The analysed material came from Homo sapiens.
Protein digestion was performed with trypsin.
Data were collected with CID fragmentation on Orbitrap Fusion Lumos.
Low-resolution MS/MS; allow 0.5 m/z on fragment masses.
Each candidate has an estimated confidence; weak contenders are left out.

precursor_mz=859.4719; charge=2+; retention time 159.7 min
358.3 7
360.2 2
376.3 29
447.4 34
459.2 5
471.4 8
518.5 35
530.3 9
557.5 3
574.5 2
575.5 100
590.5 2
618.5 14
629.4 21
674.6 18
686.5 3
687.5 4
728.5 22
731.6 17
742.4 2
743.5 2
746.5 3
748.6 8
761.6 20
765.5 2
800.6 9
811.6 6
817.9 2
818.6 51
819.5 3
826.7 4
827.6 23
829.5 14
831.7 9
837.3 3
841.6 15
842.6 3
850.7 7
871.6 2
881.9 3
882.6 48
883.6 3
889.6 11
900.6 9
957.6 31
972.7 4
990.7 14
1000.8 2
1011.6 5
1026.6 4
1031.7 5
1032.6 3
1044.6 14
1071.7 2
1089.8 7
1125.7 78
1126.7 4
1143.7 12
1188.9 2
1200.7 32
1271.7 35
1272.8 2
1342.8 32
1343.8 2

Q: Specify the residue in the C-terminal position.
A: The residue is lysine (K).

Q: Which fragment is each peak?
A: 358.3 = y1-18, 360.2 = b3, 376.3 = y1, 447.4 = y2, 459.2 = b4, 518.5 = y3, 530.3 = b5, 557.5 = y4-18, 575.5 = y4, 629.4 = b6, 674.6 = y5, 728.5 = b7, 761.6 = y6, 800.6 = y7-18, 811.6 = b8-18, 818.6 = y7, 819.5 = y7 13C, 829.5 = b8, 850.7 = precursor-18^2, 871.6 = y8-18, 882.6 = b9-18, 889.6 = y8, 900.6 = b9, 957.6 = b10, 972.7 = y9-18, 990.7 = y9, 1026.6 = b11-18, 1044.6 = b11, 1071.7 = y10-18, 1089.8 = y10, 1125.7 = b12-18, 1126.7 = b12-18 13C, 1143.7 = b12, 1188.9 = y11, 1200.7 = b13, 1271.7 = b14, 1272.8 = b14 13C, 1342.8 = b15, 1343.8 = b15 13C

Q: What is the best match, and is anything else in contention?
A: [+42.0106]-MEGVAVVTAGSVGAAK[+229.1629]
Estimated confidence: 0.99

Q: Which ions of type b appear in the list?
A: b3, b4, b5, b6, b7, b8, b9, b10, b11, b12, b13, b14 and b15.